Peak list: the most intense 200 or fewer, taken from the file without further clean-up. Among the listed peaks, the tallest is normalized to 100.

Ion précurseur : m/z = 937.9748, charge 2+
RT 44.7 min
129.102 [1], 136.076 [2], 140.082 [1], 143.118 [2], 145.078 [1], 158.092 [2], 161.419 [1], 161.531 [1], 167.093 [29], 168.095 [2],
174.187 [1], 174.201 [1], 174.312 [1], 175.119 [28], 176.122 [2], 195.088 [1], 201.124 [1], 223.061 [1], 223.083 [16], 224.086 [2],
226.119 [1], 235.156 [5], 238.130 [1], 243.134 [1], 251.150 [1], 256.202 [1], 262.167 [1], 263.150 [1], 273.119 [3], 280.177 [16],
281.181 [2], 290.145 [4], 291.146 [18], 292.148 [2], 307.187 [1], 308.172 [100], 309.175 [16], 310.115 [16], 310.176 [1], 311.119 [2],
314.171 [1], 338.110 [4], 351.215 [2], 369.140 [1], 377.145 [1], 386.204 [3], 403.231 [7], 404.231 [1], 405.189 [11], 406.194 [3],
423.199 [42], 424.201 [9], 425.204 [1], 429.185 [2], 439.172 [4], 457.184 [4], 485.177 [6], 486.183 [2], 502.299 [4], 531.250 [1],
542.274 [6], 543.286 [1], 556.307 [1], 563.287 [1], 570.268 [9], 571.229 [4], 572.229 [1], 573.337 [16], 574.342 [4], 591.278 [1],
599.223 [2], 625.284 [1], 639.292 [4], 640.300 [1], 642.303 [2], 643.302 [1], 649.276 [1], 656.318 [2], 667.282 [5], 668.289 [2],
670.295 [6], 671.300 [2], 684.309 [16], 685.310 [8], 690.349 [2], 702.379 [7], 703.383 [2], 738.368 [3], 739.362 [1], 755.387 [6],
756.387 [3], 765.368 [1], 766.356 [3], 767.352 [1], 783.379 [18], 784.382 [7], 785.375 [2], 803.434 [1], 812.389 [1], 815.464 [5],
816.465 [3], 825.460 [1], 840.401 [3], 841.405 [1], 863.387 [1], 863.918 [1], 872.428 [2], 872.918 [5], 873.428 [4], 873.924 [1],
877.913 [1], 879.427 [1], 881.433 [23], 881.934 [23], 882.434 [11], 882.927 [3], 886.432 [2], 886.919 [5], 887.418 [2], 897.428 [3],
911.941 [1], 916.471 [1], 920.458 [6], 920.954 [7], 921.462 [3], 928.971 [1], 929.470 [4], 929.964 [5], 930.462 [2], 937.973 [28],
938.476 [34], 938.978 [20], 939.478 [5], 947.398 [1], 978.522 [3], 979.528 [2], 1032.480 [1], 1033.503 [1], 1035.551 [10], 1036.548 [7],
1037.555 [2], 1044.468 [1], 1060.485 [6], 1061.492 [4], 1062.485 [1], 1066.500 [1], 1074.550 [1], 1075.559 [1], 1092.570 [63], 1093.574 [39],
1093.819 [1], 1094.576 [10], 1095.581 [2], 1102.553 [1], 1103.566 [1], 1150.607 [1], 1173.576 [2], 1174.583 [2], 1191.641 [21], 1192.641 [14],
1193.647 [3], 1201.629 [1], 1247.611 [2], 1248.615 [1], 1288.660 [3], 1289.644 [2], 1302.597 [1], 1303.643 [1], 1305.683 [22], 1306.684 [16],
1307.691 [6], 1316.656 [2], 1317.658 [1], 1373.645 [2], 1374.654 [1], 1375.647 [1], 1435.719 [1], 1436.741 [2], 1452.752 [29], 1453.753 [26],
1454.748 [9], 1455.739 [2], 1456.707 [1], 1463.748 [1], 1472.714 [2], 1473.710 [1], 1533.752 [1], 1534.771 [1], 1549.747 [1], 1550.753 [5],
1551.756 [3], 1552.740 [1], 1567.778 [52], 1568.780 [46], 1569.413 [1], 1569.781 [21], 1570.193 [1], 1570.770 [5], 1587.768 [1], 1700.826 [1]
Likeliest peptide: LH[Carbamidomethyl]DFNVGGYIEAVLDR
Match probability: 75%
Alternatives: something unlisted - 25%
Measured neutral mass: 1873.935 Da
Ion assignments: 136.076 imm Y; 158.092 y1-NH3+; 175.119 y1+; 176.122 y1+ isotope; 243.134 internal IE; 273.119 y2-NH3+; 280.177 a2+; 281.181 a2+ isotope; 290.145 y2+; 308.172 b2+; 309.175 b2+ isotope; 310.115 internal H[Carbamidomethyl]D; 310.176 b2+ 2nd isotope; 311.119 internal H[Carbamidomethyl]D isotope; 314.171 internal IEA; 377.145 internal DFN; 386.204 y3-NH3+; 403.231 y3+; 404.231 y3+ isotope; 405.189 b3-H2O+; 406.194 b3-H2O+ isotope; 423.199 b3+; 424.201 b3+ isotope; 425.204 b3+ 2nd isotope; 457.184 internal H[Carbamidomethyl]DF; 502.299 y4+; 542.274 a4+; 556.307 y5-NH3+; 570.268 b4+; 571.229 internal H[Carbamidomethyl]DFN; 572.229 internal H[Carbamidomethyl]DFN isotope; 573.337 y5+; 574.342 y5+ isotope; 656.318 a5+; 667.282 b5-NH3+; 668.289 b5-NH3+ isotope; 684.309 b5+; 685.310 b5+ isotope; 702.379 y6+; 703.383 y6+ isotope; 755.387 a6+; 756.387 a6+ isotope; 765.368 b6-H2O+; 766.356 b6-NH3+; 767.352 b6-NH3+ isotope; 783.379 b6+; 784.382 b6+ isotope; 815.464 y7+; 816.465 y7+ isotope; 840.401 b7+; 841.405 b7+ isotope; 872.428 y15-H2O++; 872.918 y15-NH3++; 881.433 y15++; 881.934 y15++ isotope; 882.434 y15++ 2nd isotope; 882.927 y15++ 3rd isotope; 897.428 b8+; 928.971 p-H2O++; 929.470 p-NH3++; 929.964 p-NH3++ isotope; 930.462 p-NH3++ 2nd isotope; 937.973 p++; 938.476 p++ isotope; 938.978 p++ 2nd isotope; 939.478 p++ 3rd isotope; 978.522 y8+; 979.528 y8+ isotope; 1035.551 y9+; 1036.548 y9+ isotope; 1037.555 y9+ 2nd isotope; 1060.485 b9+; 1061.492 b9+ isotope; 1074.550 y10-H2O+; 1075.559 y10-H2O+ isotope; 1092.570 y10+; 1093.574 y10+ isotope; 1094.576 y10+ 2nd isotope; 1095.581 y10+ 3rd isotope; 1173.576 b10+; 1174.583 b10+ isotope; 1191.641 y11+; 1192.641 y11+ isotope; 1193.647 y11+ 2nd isotope; 1288.660 y12-NH3+; 1305.683 y12+; 1306.684 y12+ isotope; 1307.691 y12+ 2nd isotope; 1373.645 b12+; 1374.654 b12+ isotope; 1375.647 b12+ 2nd isotope; 1435.719 y13-NH3+; 1452.752 y13+; 1453.753 y13+ isotope; 1454.748 y13+ 2nd isotope; 1472.714 b13+; 1473.710 b13+ isotope; 1550.753 y14-NH3+; 1551.756 y14-NH3+ isotope; 1567.778 y14+; 1568.780 y14+ isotope; 1569.781 y14+ 2nd isotope; 1700.826 b15+

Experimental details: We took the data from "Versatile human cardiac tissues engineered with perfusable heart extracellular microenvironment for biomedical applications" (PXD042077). The sample material stems from Sus scrofa domesticus. The sample: material: decellularized heart extracellular matrix hydrogel. The enzyme used for digestion was trypsin. Measured on Q Exactive HF (HCD).